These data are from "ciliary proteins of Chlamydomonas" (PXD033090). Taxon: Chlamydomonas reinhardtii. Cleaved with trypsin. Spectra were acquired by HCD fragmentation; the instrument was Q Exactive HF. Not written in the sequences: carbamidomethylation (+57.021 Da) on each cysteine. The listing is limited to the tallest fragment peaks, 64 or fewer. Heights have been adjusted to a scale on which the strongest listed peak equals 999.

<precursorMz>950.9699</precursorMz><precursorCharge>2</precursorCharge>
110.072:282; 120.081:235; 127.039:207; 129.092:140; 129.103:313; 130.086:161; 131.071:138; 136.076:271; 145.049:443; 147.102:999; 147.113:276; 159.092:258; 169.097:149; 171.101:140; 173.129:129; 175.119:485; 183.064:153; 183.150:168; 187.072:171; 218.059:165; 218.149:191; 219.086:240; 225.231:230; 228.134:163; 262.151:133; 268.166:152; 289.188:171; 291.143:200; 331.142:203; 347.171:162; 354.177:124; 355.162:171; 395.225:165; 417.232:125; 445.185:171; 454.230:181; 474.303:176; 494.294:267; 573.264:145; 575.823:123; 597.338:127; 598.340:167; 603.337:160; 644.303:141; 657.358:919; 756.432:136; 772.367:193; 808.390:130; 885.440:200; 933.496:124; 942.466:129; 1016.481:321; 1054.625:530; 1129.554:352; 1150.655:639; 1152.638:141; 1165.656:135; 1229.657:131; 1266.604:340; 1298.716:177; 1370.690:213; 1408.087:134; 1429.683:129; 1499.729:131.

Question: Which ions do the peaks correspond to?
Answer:
175.119,y1+
573.264,y5+
644.303,y6+
1266.604,y11+
1429.683,y12+
808.390,y14++
187.072,b2+
772.367,b7+
885.440,b8+
1016.481,b9+
1129.554,b10+
355.162,b4-H2O+
454.230,b5-H2O+
942.466,p-NH3++
354.177,internal QAGP
110.072,immonium H
136.076,immonium Y

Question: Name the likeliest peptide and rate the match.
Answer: EGVSVYHLMLQAGPEDR
Confidence in the match: high

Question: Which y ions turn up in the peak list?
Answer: y1, y5, y6, y11, y12 and y14.

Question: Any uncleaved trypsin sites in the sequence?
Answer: There are none.

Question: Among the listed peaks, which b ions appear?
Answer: b2, b7, b8, b9 and b10.

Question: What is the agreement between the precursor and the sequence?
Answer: Theoretical m/z 950.9647; mass error +5.4 ppm.